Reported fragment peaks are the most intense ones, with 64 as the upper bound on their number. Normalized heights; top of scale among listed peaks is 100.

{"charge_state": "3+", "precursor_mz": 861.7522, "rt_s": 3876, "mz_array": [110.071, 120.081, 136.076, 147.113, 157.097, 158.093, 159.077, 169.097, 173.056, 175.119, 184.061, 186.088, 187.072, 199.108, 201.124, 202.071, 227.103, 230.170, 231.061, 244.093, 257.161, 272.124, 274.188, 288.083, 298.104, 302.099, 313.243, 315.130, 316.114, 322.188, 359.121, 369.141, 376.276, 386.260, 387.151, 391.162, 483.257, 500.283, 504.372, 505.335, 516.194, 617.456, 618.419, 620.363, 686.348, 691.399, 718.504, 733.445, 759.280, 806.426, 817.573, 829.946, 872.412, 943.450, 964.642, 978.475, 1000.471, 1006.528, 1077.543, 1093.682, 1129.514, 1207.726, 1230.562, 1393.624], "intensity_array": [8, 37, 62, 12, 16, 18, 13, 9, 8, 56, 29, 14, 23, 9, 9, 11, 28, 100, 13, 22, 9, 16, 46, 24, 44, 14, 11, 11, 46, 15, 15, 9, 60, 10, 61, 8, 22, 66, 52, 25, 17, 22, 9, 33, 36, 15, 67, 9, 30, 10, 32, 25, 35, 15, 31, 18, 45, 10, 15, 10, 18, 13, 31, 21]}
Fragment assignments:
- 175.12: y(1)
- 274.19: y(2)
- 500.28: y(4)
- 686.35: y(6)
- 872.41: y(8)
- 943.45: y(9)
- 1000.47: y(10)
- 1129.51: y(11)
- 1230.56: y(12)
- 1393.62: y(13)
- 157.10: b(2)
- 272.12: b(3)
- 387.15: b(4)
- 1077.54: b(8)
- 158.09: y(1)-NH3
- 257.16: y(2)-NH3
- 483.26: y(4)-NH3
- 369.14: b(4)-H2O
- 186.09: internal-GAG
- 244.09: internal-GEG
- 288.08: internal-GDD
- 298.10: internal-EGE-H2O
- 302.10: internal-DDA
- 315.13: internal-EGAG
- 316.11: internal-EGE
- 359.12: internal-GDDA
- 618.42: internal-FK[+229.1629]I
- 620.36: internal-DFK[+229.1629]
- 691.40: internal-ADFK[+229.1629]
- 733.45: internal-DFK[+229.1629]I
- 120.08: imm. F
- 136.08: imm. Y
- 230.17: cleaved tag
Sequence: VGDDADFK[+229.1629]IYTEGAGEGEPEVR
Confidence in the match: high
Mods: a TMT 6/10/11-plex tag on K8; Monoisotopic mass: 2582.2339 Da; Matched intensity: 61%; Bonds covered: 14 of 21; From protein: Filamin-A (cher, Q9VEN1); Protein positions: 470-491; Observed mass: 2582.235 Da; Order not shown by the fragments: V1-G2, A5-K8, G15-E16, G17-E18, P19-E20

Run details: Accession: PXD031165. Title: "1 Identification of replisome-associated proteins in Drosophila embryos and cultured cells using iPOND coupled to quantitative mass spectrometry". The sample derives from Drosophila melanogaster. Conditions of this sample: extract: iPOND streptavidin pull-down of EdU-labelled nascent chromatin; multiplexed conditions: EdU pulse and thymidine chase replicates. The proteins underwent trypsin digestion. Fragmented using HCD.